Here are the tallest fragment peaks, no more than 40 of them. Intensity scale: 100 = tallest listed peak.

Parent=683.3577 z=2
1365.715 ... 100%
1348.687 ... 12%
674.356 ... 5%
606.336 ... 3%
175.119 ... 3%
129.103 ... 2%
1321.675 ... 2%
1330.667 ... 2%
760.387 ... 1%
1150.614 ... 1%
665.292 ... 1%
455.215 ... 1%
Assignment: NTKTISDSTSRR - fairly confident, 90%
Calculated monoisotopic mass: 1364.7008 Da; Precursor error: +0.0 ppm; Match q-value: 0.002; Stretches of unproven order: N1-T2, K3-D7, S8-R11
Fragment annotation:
175.119,y1
606.336,y5
674.356,parent-H2O++
760.387,b7
1150.614,y10
1365.715,parent

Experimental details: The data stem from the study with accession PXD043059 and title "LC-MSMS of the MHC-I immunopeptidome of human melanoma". Sample origin: Homo sapiens. Sample details: extract: MHC class I immunoprecipitated peptides. Protease digestion: not performed. Instrument | orbitrap.